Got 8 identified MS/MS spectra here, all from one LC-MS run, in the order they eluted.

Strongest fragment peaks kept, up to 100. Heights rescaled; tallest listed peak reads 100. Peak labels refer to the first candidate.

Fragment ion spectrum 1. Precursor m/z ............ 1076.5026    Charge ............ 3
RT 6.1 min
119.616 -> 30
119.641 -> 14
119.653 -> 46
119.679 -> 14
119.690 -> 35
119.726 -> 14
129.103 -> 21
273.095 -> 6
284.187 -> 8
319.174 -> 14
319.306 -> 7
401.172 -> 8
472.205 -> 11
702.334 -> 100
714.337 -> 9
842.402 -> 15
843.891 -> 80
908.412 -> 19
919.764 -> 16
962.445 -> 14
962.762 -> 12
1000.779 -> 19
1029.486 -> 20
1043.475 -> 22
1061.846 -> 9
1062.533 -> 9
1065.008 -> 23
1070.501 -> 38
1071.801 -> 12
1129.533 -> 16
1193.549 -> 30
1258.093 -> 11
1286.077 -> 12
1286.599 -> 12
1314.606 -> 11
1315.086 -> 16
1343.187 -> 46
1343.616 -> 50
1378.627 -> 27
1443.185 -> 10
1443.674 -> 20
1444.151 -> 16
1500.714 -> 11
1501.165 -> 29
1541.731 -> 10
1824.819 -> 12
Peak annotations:
mz,ion
702.334,y13^2+
843.891,y16^2+
1070.501,precursor-H2O^3+
1193.549,y24^2+
1378.627,y29^2+
1065.008,y21^2+
1043.475,y32^3+
1029.486,y20^2+
1000.779,y31^3+
908.412,y17^2+
1129.533,y22^2+
842.402,b9
319.174,y3
1824.819,b20
1286.077,y26^2+
1314.606,y27^2+
1541.731,b17
714.337,b8
Putative IDs:
  VKDEAGGGQGAEAGGKEPGEPRQTAEESGESGR (fairly high)
Mods: none
Explained intensity: 49%
Backbone bonds with an ion: 14 of 32
Organism: Acididesulfobacillus acetoxydans

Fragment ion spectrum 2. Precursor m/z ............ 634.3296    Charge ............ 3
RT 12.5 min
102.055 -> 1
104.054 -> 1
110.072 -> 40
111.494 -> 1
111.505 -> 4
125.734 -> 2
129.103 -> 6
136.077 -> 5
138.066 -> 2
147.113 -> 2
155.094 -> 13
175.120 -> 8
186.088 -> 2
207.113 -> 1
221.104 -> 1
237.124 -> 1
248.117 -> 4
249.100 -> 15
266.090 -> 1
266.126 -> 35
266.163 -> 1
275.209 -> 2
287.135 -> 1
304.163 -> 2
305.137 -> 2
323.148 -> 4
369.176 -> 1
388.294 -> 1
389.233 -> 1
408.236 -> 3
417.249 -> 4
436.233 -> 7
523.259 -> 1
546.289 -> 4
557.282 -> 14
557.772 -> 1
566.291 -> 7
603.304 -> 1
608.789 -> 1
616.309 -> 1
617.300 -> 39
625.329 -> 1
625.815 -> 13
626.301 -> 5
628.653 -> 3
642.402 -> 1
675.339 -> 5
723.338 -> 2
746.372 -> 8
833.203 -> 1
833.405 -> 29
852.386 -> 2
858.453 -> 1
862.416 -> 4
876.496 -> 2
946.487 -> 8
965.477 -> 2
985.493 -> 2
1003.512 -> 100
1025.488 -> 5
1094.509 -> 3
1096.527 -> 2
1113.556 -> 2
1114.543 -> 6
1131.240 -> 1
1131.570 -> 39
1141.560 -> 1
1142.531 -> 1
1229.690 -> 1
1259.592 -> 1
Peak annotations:
mz,ion
129.103,y1-H2O
136.077,imm Y
1025.488,y8
626.301,b11-H2O^2+
862.416,y7
628.653,precursor-NH3^3+
1096.527,y9
876.496,b8
147.113,y1
275.209,y2
642.402,b6
1259.592,y10
102.055,imm E
388.294,y3
Putative IDs:
  KGNKITYAYDDDELKK (fairly high)
Mods: none
Explained intensity: 8%
Backbone bonds with an ion: 7 of 15
Organism: Acididesulfobacillus acetoxydans
Another precursor seems to contribute: HQGISAEELER [z=2] - y1 175.120, b2 266.126, y2 304.163, b3 323.148, y3 417.249, b4 436.233, y4 546.289, y5 675.339, y6 746.372, y7 833.405, b8 852.386, y8 946.487, b9 965.477, y9 1003.512, y10 1131.570

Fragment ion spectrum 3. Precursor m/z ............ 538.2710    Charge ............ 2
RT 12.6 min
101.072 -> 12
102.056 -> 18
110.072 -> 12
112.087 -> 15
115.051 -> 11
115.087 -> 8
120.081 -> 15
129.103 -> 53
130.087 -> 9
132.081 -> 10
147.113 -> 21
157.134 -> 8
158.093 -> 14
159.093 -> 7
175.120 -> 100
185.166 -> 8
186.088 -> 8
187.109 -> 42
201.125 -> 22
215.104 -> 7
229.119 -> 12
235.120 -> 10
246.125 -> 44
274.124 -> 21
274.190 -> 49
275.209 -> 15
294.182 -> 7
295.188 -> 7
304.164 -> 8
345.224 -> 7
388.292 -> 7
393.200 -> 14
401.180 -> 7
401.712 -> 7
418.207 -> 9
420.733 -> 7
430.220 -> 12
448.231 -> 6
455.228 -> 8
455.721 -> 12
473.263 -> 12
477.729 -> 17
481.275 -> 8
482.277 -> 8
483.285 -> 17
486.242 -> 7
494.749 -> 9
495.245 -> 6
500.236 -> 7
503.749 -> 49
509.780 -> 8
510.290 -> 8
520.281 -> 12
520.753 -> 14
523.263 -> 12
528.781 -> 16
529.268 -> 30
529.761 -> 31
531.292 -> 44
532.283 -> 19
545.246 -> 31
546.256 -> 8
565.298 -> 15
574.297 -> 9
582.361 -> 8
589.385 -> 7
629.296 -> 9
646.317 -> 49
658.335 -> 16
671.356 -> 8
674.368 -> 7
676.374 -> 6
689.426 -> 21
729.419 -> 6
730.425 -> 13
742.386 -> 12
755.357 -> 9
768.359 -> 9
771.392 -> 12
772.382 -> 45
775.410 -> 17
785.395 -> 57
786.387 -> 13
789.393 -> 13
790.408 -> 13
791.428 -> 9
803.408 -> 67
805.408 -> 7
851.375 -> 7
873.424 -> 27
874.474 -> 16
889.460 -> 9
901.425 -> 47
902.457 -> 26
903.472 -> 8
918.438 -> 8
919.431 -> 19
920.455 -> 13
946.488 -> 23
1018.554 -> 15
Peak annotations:
mz,ion
175.120,y1
785.395,y6-NH3
646.317,y5
901.425,b7
772.382,b6
531.292,y4
246.125,a2
545.246,b4
529.761,precursor-NH3^2+
529.268,precursor-H2O^2+
873.424,a7
274.124,b2
102.056,imm E
658.335,b5
112.087,imm R-NH3
158.093,y1-NH3
393.200,y6-NH3^2+
430.220,b3
629.296,y5-NH3
418.207,y3
755.357,b6-NH3
494.749,y7^2+
304.164,y2
401.712,y6^2+
486.242,y7-NH3^2+
159.093,imm W
401.180,y3-NH3
Putative IDs:
  SWRDLNER (high)
Mods: none
Explained intensity: 40%
Backbone bonds with an ion: 7 of 7
Organism: Acididesulfobacillus acetoxydans

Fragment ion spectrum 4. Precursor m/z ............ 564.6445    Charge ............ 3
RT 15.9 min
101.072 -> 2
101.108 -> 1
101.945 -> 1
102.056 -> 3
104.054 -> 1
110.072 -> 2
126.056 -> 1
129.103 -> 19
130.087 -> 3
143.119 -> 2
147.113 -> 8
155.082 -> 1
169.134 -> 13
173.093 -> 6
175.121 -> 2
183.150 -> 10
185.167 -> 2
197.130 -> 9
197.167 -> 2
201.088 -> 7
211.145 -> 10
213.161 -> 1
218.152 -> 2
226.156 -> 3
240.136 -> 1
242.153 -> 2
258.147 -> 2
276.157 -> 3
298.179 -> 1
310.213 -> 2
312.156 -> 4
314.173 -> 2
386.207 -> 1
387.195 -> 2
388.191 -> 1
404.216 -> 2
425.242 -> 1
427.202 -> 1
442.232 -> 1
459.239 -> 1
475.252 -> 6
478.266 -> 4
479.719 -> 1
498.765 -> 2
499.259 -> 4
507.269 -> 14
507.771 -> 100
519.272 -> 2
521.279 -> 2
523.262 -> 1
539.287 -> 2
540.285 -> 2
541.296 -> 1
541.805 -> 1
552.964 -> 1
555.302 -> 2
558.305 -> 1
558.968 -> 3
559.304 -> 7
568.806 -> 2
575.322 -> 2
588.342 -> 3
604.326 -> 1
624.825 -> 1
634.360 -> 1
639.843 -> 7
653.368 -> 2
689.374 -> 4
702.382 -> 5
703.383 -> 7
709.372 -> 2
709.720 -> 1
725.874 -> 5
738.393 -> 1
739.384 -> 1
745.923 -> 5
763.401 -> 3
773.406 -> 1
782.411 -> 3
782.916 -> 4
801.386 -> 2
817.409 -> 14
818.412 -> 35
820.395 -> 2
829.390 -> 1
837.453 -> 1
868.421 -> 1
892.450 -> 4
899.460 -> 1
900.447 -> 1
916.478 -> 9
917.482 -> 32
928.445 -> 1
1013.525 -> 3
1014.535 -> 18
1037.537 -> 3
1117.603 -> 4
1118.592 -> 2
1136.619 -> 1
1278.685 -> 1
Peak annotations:
mz,ion
129.103,y1-H2O
147.113,y1
559.304,y10^2+
702.382,b12^2+
725.874,y13^2+
892.450,y8
782.916,y14^2+ 13C
1117.603,y10
782.411,y14^2+
558.968,precursor-NH3^3+
130.087,y1-NH3
763.401,y7
102.056,imm E
521.279,y5
575.322,b5
218.152,y2
624.825,y11^2+
104.054,imm M
101.108,a1
634.360,y6
558.305,b5-NH3
773.406,b14^2+
Putative IDs:
  KLTTMPKEELMTAAK (fairly high)
Mods: none
Explained intensity: 17%
Backbone bonds with an ion: 11 of 14
Organism: Acididesulfobacillus acetoxydans
Another precursor seems to contribute: LPVDNLAQEK [z=2] - b2 211.145, y2 276.157, b3 310.213, y3 404.216, b4 425.242, y4 475.252, b5 539.287, y5 588.342, y7 817.409, y8 916.478

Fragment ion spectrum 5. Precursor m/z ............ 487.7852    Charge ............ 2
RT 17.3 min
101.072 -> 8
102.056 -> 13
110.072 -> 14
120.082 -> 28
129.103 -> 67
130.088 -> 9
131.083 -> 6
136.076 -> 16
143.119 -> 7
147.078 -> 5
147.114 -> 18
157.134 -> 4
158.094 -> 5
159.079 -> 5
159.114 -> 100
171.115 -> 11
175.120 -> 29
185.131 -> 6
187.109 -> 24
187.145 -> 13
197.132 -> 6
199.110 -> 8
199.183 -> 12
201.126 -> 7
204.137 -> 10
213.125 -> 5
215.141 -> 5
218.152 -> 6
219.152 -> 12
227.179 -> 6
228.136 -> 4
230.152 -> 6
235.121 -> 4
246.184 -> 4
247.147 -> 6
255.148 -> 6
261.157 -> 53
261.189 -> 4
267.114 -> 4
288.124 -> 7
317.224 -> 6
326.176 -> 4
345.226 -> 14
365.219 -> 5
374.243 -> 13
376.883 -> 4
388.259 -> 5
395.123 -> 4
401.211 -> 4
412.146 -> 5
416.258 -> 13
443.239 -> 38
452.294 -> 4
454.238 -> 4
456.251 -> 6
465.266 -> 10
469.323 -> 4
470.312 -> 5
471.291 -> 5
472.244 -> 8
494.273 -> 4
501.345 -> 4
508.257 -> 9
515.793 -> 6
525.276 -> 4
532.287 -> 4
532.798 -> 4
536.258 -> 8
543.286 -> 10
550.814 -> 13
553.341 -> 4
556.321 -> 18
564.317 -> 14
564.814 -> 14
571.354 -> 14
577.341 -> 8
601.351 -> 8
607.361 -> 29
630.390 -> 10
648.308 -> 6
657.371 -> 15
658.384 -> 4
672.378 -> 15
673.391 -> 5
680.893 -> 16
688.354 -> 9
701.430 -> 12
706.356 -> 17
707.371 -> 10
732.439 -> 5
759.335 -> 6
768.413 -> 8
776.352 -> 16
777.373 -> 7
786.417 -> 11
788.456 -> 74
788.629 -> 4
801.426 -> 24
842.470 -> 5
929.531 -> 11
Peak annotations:
mz,ion
159.114,a2
788.456,y8
129.103,y1-H2O
187.109,b2
147.114,y1
102.056,imm E
701.430,y7
630.390,y6
130.088,y1-NH3
288.124,internal SAE
317.224,y3
388.259,y4
401.211,internal SAEL
501.345,y5
246.184,y2
Putative IDs:
  SVSAELAAVK (high)
Mods: none
Explained intensity: 30%
Backbone bonds with an ion: 8 of 9
Organism: Acididesulfobacillus acetoxydans
Another precursor seems to contribute: TPHEALGIPTKEANAAGLR [z=4] - y1 175.120, b2 199.110, y3 345.226, y6 601.351, b7 706.356, y8 801.426, y9 929.531

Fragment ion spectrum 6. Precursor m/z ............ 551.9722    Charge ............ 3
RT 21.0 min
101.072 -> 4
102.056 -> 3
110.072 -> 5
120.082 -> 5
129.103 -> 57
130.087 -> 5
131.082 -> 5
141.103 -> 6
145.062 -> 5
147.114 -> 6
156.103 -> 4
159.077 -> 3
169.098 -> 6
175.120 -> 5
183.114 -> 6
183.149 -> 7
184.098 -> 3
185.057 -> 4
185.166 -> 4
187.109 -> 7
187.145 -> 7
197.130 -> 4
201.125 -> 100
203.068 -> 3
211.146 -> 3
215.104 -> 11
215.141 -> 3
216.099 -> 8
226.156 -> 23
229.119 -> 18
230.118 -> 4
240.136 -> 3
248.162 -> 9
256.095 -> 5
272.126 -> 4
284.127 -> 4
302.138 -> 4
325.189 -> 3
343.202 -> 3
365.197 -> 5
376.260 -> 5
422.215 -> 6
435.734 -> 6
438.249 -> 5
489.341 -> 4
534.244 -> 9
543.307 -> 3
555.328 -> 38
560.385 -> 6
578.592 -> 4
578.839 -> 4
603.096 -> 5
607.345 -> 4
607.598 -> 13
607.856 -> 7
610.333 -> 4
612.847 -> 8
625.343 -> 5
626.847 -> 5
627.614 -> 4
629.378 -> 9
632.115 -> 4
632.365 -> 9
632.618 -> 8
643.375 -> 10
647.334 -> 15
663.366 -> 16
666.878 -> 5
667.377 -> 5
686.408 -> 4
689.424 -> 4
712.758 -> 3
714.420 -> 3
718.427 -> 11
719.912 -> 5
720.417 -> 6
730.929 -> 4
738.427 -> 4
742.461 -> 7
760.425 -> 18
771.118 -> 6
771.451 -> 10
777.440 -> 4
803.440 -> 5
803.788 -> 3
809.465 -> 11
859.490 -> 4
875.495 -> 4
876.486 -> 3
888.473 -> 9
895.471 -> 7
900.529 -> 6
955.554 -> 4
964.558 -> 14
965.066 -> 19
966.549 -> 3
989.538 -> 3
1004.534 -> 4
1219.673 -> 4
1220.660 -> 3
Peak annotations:
mz,ion
555.328,y10^2+
663.366,y12^2+
216.099,b3
612.847,y11^2+
720.417,y13^2+ 13C
719.912,y13^2+
145.062,b2
175.120,y1
102.056,imm E
Putative IDs:
  SGALTDPAAETVRIPR (fairly high)
Mods: none
Explained intensity: 12%
Backbone bonds with an ion: 6 of 15
Organism: Acididesulfobacillus acetoxydans

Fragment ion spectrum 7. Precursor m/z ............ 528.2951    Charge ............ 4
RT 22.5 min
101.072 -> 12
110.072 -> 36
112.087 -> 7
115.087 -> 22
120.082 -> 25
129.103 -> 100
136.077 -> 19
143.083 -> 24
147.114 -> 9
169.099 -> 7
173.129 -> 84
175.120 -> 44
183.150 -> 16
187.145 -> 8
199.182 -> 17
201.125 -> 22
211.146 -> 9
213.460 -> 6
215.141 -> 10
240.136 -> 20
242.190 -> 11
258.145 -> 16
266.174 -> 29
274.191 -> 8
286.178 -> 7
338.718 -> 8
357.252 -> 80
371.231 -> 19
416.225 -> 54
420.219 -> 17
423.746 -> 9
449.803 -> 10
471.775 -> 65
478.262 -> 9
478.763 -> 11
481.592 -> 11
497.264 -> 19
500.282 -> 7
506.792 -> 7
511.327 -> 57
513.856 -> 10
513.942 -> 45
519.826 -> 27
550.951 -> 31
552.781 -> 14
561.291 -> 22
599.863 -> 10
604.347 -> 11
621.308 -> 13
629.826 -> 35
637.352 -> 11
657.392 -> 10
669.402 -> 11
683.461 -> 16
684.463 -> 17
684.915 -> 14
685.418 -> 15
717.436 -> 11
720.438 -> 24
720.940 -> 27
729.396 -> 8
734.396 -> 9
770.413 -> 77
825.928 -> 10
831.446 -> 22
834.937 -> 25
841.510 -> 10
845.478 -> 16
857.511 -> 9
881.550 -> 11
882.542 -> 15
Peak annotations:
mz,ion
173.129,a2
770.413,y13^2+
513.942,y13^3+
175.120,y1
110.072,imm H
629.826,y10^2+
266.174,y4^2+
120.082,imm F
834.937,y14^2+
561.291,y9^2+
201.125,b2
497.264,y8^2+
371.231,internal LKE
420.219,y10^3+
552.781,y9-NH3^2+
621.308,y10-NH3^2+
101.072,imm Q
637.352,y16^3+
481.592,y12^3+
825.928,y14-H2O^2+
478.262,y16^4+
112.087,imm R-NH3
286.178,b5^2+
Putative IDs:
  SILKEPAIHQFAEDSIRR (high)
Mods: none
Explained intensity: 38%
Backbone bonds with an ion: 9 of 17
Organism: Acididesulfobacillus acetoxydans

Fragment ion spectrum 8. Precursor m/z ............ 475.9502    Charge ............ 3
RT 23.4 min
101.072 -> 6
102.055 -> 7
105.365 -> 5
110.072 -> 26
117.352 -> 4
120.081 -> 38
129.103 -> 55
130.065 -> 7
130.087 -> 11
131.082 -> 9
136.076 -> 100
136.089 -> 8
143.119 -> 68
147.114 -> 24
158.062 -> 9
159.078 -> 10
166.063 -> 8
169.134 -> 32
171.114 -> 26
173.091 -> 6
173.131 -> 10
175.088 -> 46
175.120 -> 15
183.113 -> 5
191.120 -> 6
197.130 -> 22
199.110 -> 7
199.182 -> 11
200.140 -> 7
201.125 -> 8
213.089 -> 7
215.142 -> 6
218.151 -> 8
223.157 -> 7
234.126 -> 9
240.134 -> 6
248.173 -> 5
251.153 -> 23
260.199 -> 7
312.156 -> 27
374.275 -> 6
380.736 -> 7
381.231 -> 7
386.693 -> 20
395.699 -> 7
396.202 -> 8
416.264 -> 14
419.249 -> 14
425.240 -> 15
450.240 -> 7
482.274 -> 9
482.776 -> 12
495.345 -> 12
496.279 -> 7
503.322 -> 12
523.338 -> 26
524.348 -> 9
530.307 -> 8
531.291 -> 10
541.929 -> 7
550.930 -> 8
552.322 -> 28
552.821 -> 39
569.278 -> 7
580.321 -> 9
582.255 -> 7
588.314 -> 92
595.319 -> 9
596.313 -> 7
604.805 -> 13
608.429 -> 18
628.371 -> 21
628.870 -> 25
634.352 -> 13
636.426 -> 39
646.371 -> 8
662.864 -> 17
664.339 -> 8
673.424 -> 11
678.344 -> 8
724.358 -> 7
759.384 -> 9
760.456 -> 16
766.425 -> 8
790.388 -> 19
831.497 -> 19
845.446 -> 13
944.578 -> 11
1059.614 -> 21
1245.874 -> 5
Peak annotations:
mz,ion
143.119,a2
129.103,y1-H2O
171.114,b2
628.870,y12^2+ 13C
147.114,y1
1059.614,y10
628.371,y12^2+
831.497,y8
760.456,y7
419.249,y12^3+
503.322,y4
944.578,y9
130.087,y1-NH3
673.424,y6
530.307,y10^2+
380.736,y7^2+
102.055,imm E
374.275,y3
Putative IDs:
  AVPVDLASGIEKVK (high)
Mods: none
Explained intensity: 25%
Backbone bonds with an ion: 9 of 13
Organism: Acididesulfobacillus acetoxydans

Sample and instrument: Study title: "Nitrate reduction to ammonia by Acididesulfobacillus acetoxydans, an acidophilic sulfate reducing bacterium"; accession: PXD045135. The origin of the sample is Acididesulfobacillus acetoxydans. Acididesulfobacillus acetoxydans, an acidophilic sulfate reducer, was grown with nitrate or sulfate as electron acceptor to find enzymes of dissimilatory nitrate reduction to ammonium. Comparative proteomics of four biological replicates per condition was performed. Recorded for this sample: strain: DSM 29876; material: cells; medium: anoxic basal medium with glycerol and yeast extract; time: mid-exponential phase; treatment: nitrate as electron acceptor (20 mM nitrate). Digestion enzyme: trypsin. The fragmentation method was HCD, and the measurements were made on Orbitrap Exploris 480.